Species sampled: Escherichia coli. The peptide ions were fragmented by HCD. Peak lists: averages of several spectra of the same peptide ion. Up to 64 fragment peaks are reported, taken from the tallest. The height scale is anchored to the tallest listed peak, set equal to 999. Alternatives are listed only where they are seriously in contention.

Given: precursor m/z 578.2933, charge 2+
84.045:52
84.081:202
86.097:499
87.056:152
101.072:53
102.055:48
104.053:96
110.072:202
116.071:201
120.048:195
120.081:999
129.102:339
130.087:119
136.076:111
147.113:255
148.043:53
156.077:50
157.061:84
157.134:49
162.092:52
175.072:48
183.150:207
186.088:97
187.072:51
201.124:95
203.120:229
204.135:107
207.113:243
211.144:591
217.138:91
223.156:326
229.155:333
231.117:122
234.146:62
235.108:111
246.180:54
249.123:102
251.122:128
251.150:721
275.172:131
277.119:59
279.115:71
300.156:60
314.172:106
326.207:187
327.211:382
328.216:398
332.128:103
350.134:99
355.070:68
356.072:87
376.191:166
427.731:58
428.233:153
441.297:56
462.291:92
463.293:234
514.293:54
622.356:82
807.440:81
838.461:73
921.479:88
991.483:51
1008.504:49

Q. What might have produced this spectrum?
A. {"FSNGGASFIAGK": "secure"}

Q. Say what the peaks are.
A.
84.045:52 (unassigned)
84.081:202 (immonium K-NH3)
86.097:499 (immonium L/I)
87.056:152 (immonium N)
101.072:53 (unassigned)
102.055:48 (unassigned)
104.053:96 (unassigned)
110.072:202 (unassigned)
116.071:201 (unassigned)
120.048:195 (unassigned)
120.081:999 (immonium F)
129.102:339 (y(1)-H2O)
130.087:119 (y(1)-NH3)
136.076:111 (unassigned)
147.113:255 (y(1))
148.043:53 (unassigned)
156.077:50 (unassigned)
157.061:84 (unassigned)
157.134:49 (unassigned)
162.092:52 (unassigned)
175.072:48 (unassigned)
183.150:207 (unassigned)
186.088:97 (int. GGA)
187.072:51 (unassigned)
201.124:95 (unassigned)
203.120:229 (unassigned)
204.135:107 (y(2))
207.113:243 (a(2))
211.144:591 (unassigned)
217.138:91 (unassigned)
223.156:326 (unassigned)
229.155:333 (unassigned)
231.117:122 (unassigned)
234.146:62 (unassigned)
235.108:111 (b(2))
246.180:54 (unassigned)
249.123:102 (unassigned)
251.122:128 (unassigned)
251.150:721 (unassigned)
275.172:131 (y(3))
277.119:59 (unassigned)
279.115:71 (unassigned)
300.156:60 (unassigned)
314.172:106 (unassigned)
326.207:187 (unassigned)
327.211:382 (unassigned)
328.216:398 (unassigned)
332.128:103 (b(3)-NH3)
350.134:99 (unassigned)
355.070:68 (unassigned)
356.072:87 (unassigned)
376.191:166 (unassigned)
427.731:58 (unassigned)
428.233:153 (unassigned)
441.297:56 (unassigned)
462.291:92 (unassigned)
463.293:234 (unassigned)
514.293:54 (unassigned)
622.356:82 (y(6))
807.440:81 (y(9))
838.461:73 (unassigned)
921.479:88 (y(10))
991.483:51 (unassigned)
1008.504:49 (y(11))

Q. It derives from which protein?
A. Fructose-bisphosphate aldolase class 2 (fbaA, P0AB71), residues 61 to 72.